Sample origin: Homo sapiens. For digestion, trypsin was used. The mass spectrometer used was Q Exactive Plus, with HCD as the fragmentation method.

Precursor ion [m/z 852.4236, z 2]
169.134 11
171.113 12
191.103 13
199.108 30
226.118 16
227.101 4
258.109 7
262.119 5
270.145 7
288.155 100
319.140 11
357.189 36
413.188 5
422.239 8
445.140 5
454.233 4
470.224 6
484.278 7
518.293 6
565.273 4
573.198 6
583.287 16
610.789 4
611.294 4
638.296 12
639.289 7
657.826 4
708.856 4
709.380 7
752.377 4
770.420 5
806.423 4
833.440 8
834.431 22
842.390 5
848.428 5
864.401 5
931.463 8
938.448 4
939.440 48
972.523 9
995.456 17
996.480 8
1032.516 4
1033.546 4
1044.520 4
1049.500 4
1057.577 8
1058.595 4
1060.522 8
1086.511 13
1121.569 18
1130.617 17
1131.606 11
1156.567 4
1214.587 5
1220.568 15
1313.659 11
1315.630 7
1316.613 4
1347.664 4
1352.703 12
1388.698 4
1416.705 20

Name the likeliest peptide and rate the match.
GGK(gg)PEPPAM(ox)PQPVPTA (near certain)

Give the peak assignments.
171.113 -> int. PT-CO; 191.103 -> y2; 199.108 -> int. PT; 226.118 -> int. PQ; 227.101 -> int. PE; 270.145 -> y3-H2O; 288.155 -> y3; 357.189 -> b3; 413.188 -> int. PPAM(ox); 422.239 -> int. PQPV; 454.233 -> b4; 484.278 -> y5; 565.273 -> b5-H2O; 583.287 -> b5; 610.789 -> b11++; 611.294 -> b11++ isotope; 638.296 -> int. PPAM(ox)PQ; 708.856 -> b13++; 709.380 -> y7; 848.428 -> b8; 931.463 -> b9-CH4SO; 995.456 -> b9; 1121.569 -> y11; 1220.568 -> b11; 1347.664 -> y13; 1352.703 -> b13-CH4SO; 1388.698 -> a13; 1416.705 -> b13

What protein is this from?
Small ribosomal subunit protein uS3 (RPS3, P23396), residues 228 to 243.

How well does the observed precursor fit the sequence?
A theoretical m/z of 852.4247 puts the error at -1.3 ppm.

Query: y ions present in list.
y2, y3, y5, y7, y11 and y13.